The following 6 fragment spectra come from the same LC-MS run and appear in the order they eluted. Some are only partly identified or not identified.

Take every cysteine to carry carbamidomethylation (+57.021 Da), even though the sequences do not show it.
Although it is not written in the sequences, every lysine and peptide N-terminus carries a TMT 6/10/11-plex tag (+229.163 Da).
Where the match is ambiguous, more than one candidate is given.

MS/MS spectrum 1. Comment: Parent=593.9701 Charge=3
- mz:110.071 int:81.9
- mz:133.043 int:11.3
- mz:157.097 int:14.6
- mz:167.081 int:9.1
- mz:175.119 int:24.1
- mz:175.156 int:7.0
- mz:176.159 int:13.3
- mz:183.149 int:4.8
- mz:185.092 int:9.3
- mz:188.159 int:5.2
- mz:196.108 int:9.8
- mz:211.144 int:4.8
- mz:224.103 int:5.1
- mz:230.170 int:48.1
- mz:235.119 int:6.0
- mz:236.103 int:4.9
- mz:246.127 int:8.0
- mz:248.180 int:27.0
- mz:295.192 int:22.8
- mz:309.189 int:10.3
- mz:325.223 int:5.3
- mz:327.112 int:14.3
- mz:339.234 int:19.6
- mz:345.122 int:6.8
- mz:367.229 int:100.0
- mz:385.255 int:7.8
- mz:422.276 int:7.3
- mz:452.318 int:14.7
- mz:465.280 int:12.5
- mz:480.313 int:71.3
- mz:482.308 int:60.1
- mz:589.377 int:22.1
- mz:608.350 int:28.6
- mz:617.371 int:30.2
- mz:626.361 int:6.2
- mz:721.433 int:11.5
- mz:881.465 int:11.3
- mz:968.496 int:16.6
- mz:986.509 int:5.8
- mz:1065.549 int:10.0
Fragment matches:
  175.119 y1 +R
  385.255 y3 +PL
  482.308 y4 +P
  367.229 b1 +H
  480.313 b2 +L
  617.371 b3 +H
  309.189 b3²⁺
  465.280 y4-NH3
  608.350 y6-H3PO4
  721.433 y7-H3PO4
  881.465 y8-H3PO4
  968.496 y9-H3PO4
  1065.549 y10-H3PO4
  339.234 a1
  452.318 a2
  589.377 a3
  157.097 internal PS-CO
  167.081 internal PS-H2O
  183.149 internal PL-CO
  185.092 internal PS
  211.144 internal PL
  235.119 internal HP
  327.112 internal PSC-H2O
  345.122 internal PSC
  110.071 imm. H
  133.043 imm. C(cam)
  230.170 cleaved tag
Likeliest peptide: HLHPSCLGS[+79.9663]PPLR [0.99]
Molecular formula: C72[13C]4H124N22[15N]O22PS | Taxon: Homo sapiens

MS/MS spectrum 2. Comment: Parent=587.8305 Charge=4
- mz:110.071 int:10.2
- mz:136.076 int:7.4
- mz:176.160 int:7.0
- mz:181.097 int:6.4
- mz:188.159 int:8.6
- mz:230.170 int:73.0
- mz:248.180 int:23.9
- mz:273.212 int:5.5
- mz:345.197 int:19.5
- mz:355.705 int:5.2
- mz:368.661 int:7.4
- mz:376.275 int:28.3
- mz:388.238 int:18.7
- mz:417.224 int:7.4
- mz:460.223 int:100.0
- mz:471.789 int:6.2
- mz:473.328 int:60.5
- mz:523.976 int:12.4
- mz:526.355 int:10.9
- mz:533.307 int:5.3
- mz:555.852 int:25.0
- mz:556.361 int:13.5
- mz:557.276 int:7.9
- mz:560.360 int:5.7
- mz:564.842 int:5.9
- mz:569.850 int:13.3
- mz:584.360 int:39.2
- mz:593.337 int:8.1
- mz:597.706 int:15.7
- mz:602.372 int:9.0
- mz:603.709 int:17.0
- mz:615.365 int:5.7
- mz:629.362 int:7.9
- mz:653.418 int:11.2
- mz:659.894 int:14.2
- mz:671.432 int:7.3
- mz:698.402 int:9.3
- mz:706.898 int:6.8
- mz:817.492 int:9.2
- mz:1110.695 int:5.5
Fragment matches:
  376.275 y1 +K
  473.328 y2 +P
  345.197 b1 +D
  460.223 b2 +D
  557.276 b3 +P
  533.307 b10³⁺
  556.361 y3-H3PO4
  653.418 y4-H3PO4
  417.224 y5-NH3²⁺
  526.355 internal PAK
  136.076 imm. Y
  230.170 cleaved tag
Likeliest peptide: DDPYRPAKPVPT[+79.9663]PK [0.85]; DDPY[+79.9663]RPAKPVPTPK [0.15]
Molecular formula: C96[13C]12H174N22[15N]3O30P | Taxon: Homo sapiens

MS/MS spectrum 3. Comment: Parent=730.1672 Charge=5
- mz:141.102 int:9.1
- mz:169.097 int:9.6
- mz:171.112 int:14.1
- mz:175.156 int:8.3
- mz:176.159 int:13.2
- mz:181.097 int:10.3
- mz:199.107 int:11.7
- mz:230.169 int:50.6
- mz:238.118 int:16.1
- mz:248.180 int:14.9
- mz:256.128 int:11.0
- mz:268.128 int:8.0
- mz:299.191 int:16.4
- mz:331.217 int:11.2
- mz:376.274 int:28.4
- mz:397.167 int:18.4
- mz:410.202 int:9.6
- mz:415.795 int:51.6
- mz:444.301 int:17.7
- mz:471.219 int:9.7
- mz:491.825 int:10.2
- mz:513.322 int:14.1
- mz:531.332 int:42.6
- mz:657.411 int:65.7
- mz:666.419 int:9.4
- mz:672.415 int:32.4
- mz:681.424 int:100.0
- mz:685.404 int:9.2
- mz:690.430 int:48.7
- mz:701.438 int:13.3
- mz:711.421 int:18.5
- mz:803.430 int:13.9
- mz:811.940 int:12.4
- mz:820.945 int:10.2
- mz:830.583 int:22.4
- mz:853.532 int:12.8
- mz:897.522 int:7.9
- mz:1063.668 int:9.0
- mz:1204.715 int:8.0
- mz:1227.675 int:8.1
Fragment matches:
  376.274 y1 +K
  830.583 y3 +PK
  415.795 y3²⁺
  1227.675 y6 +EST[+79.9663]
  331.217 b1 +T
  444.301 b2 +L
  531.332 b3 +S
  513.322 b3-H2O
  711.421 b5-H3PO4
  238.118 internal PAS-H2O
  256.128 internal PAS
  471.219 internal PTSQG
  230.169 cleaved tag
Likeliest peptide: TLSPT[+79.9663]PASATAPTSQGIPTSDEEST[+79.9663]PKK [0.15]; TLSPTPAS[+79.9663]ATAPTSQGIPTSDEEST[+79.9663]PKK [0.10]; TLSPTPASATAPTSQGIPTSDEES[+79.9663]T[+79.9663]PKK [0.05]

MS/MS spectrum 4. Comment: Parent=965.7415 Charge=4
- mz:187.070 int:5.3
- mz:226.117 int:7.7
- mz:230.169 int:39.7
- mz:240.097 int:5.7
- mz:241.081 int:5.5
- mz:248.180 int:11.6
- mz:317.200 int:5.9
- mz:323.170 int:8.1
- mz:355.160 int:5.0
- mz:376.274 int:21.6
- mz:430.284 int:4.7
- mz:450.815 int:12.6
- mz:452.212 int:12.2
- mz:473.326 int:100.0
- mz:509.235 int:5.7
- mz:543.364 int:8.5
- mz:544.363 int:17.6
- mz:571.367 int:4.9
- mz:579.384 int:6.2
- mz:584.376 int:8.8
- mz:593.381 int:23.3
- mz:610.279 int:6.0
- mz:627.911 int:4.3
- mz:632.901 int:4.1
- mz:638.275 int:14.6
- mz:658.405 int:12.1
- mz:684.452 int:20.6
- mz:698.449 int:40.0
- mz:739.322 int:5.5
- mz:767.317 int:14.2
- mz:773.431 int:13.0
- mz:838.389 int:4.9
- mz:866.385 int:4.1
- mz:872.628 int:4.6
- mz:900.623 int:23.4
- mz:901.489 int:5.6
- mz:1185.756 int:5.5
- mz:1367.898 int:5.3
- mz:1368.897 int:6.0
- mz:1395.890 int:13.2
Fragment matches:
  376.274 y1 +K
  473.326 y2 +P
  544.363 y3 +A
  658.405 y4 +N
  773.431 y5 +D
  901.489 y6 +Q
  317.200 b1 +S
  430.284 b2 +I
  543.364 b3 +L
  900.623 b4 +K
  450.815 b4²⁺
  1185.756 b7 +PST
  593.381 b7²⁺
  1395.890 b9 +PI
  698.449 b9²⁺
  584.376 b7-H2O²⁺
  632.901 b8-H2O²⁺
  872.628 a4
  1367.898 a9
  187.070 internal EG
  226.117 internal PQ
  323.170 internal PPQ
  355.160 internal PQE
  452.212 internal PPQE
  509.235 internal PPQEG
  638.275 internal PPQEGE
  230.169 cleaved tag
  1368.897 a9 isotope
Likeliest peptide: SILKPSTPIPPQEGEEVGES[+79.9663]SEEQDNAPK [0.45]; SILKPSTPIPPQEGEEVGESS[+79.9663]EEQDNAPK [0.45]
Taxon: Homo sapiens

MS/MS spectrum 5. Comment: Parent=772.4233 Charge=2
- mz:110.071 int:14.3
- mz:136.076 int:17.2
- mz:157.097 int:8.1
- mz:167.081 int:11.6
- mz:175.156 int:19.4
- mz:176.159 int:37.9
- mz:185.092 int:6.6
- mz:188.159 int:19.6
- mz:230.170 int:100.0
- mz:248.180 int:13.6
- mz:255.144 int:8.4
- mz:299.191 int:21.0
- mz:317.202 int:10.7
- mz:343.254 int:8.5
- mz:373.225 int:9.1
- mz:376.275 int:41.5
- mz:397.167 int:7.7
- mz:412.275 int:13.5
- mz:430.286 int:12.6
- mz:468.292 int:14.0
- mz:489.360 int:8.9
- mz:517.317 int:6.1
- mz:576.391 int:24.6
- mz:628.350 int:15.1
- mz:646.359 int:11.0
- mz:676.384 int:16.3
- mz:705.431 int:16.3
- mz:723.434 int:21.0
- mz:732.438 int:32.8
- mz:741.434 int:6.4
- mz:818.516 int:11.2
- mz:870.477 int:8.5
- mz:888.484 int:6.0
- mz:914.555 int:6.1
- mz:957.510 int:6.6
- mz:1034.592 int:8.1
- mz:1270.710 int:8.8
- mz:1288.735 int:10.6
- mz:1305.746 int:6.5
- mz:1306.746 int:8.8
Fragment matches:
  376.275 y1 +K
  489.360 y2 +L
  576.391 y3 +S
  705.431 y4 +E
  818.516 y5 +L
  1034.592 y7 +SE
  397.167 b1 +S[+79.9663]
  412.275 b2-H3PO4
  628.350 b4-H3PO4
  741.434 b5-H3PO4
  870.477 b6-H3PO4
  957.510 b7-H3PO4
  723.434 precursor-H3PO4²⁺
  230.170 cleaved tag
Likeliest peptide: S[+79.9663]LSELESLK [0.90]; SLS[+79.9663]ELESLK [0.10]
Molecular formula: C59[13C]8H117N12[15N]2O24P | Taxon: Homo sapiens

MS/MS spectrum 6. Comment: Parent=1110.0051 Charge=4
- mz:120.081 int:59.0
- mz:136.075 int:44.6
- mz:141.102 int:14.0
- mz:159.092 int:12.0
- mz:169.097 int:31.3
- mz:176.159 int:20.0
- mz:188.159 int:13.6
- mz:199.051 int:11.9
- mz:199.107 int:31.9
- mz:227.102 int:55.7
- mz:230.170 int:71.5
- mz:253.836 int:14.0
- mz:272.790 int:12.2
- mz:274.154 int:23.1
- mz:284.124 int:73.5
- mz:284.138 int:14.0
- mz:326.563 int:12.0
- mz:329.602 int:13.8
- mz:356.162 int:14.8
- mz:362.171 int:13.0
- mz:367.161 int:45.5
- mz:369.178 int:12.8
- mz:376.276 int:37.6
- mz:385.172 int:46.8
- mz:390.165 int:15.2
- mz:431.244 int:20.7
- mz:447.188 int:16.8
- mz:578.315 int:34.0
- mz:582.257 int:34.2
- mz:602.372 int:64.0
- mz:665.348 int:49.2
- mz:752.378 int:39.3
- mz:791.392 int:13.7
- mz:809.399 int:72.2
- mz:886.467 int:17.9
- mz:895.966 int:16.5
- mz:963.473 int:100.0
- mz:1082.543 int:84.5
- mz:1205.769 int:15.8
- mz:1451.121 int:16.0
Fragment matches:
  376.276 y1 +K
  602.372 y3 +PE
  431.244 b2 +SN
  578.315 b3 +F
  665.348 b4 +S
  752.378 b5 +S
  809.399 b6 +G
  963.473 b8 +PG
  791.392 b6-H2O
  141.102 internal PA-CO
  169.097 internal PA
  199.107 internal PT
  227.102 internal PE
  284.124 internal PAD
  284.138 internal WP
  385.172 internal PADT
  390.165 internal PEY
  447.188 internal PEYG
  120.081 imm. F
  136.075 imm. Y
  159.092 imm. W
  230.170 cleaved tag
Likeliest peptide: SNFSSGPGFPEYGYPADTVWPAM[+15.9949]EQVS[+79.9663]SRPTS[+79.9663]PEK [0.10]; SNFSSGPGFPEYGYPADTVWPAM[+15.9949]EQVSS[+79.9663]RPTS[+79.9663]PEK [0.10]; SNFSSGPGFPEY[+79.9663]GYPADTVWPAM[+15.9949]EQVSSRPTS[+79.9663]PEK [0.10]; SNFSSGPGFPEYGYPADTVWPAM[+15.9949]EQVSSRPT[+79.9663]S[+79.9663]PEK [0.05]

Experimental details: Sample origin: Homo sapiens. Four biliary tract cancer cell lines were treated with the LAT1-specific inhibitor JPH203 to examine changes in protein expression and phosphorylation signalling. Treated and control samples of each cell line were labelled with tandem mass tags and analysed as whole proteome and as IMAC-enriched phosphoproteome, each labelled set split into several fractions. The sample: strain: KKU-213; material: biliary tract cancer cells; extract: IMAC phosphopeptide enrichment. The digest was prepared with trypsin. Run on Q Exactive.